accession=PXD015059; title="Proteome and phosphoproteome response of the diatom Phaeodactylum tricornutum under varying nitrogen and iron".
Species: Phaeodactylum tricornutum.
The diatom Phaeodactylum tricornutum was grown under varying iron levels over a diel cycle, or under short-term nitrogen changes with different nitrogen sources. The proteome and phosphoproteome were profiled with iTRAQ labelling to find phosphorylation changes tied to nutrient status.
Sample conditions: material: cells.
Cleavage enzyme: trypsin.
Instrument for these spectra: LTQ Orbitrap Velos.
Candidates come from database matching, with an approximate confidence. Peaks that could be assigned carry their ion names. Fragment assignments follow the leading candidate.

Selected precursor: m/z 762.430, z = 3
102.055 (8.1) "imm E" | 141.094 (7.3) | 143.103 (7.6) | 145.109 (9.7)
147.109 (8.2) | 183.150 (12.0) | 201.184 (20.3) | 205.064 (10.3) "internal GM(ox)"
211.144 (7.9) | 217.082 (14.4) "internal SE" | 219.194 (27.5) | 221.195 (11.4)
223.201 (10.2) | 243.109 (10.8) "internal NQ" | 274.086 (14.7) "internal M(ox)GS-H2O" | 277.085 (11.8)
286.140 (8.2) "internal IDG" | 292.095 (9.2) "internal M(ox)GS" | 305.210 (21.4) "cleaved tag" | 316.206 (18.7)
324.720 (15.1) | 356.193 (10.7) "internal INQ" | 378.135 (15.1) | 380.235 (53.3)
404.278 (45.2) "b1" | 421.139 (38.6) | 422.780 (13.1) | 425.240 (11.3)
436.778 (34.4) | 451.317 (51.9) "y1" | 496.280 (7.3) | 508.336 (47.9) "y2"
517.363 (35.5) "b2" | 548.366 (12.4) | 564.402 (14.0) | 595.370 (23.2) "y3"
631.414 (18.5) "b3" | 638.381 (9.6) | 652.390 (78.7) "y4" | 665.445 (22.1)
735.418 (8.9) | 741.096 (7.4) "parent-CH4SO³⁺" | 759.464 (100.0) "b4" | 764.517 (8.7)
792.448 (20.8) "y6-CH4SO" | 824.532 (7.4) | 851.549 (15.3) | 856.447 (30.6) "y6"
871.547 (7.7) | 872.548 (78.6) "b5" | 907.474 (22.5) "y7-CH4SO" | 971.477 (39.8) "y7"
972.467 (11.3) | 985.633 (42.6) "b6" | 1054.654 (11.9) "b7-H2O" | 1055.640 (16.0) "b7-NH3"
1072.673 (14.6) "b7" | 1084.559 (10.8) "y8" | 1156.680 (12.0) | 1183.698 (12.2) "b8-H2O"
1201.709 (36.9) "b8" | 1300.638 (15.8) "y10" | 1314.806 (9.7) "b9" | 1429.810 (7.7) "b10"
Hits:
#1 (itraq8)-VINQILSEIDGM(ox)GSGK(itraq8): 0.99
Modifications: an iTRAQ 8-plex tag on the N-terminus, oxidation on M12 and an iTRAQ 8-plex tag on K16
Calculated monoisotopic mass: 2284.2558 Da
Intensity explained: 65%
Backbone bonds with an ion: 14 of 15
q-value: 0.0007
From protein: AAA+ ATPase domain-containing protein (PHATRDRAFT_41850, B7FUQ8)
Protein positions: 527-542
Neutral mass: 2284.268 Da